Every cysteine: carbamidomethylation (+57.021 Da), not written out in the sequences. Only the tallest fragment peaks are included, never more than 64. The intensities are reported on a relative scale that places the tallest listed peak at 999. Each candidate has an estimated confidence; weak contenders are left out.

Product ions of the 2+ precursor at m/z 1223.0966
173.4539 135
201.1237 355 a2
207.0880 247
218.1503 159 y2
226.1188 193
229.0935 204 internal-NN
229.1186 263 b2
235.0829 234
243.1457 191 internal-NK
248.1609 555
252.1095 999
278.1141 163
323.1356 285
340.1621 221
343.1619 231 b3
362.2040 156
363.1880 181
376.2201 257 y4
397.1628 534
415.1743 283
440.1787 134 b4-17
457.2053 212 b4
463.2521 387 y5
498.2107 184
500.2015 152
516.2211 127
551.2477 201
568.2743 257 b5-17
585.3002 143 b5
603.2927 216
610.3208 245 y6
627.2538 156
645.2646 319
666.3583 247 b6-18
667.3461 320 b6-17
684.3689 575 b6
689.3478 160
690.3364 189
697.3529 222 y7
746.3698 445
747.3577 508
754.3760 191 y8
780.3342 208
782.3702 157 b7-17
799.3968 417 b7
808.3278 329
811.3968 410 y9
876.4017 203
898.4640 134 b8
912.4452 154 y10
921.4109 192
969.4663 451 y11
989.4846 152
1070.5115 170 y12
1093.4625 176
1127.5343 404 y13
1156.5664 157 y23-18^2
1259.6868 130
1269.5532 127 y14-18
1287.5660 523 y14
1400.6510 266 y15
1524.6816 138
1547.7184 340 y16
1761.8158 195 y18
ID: DLNNKVDVFICGTGTGGSFSGTAK
Match confidence: 0.99
Modifications: only the fixed ones
Mass error: +5.9 ppm
Intensity explained: 50%
Backbone bonds with an ion: 20 of 23
From protein: cysteine synthase (cysK, D5RBE8)
Protein positions: 163-186
Species: Fusobacterium nucleatum
Precursor neutral mass: 2444.179 Da

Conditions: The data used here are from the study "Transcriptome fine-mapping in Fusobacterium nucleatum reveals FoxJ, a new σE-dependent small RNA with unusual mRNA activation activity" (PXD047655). Species sampled: Fusobacterium nucleatum subsp. nucleatum ATCC 23726. Sample details: strain: ATCC 23726; material: cells; genome: NZ_CP028109.1. Proteolysis was carried out with trypsin. Acquisition details: instrument Orbitrap Fusion, fragmentation HCD.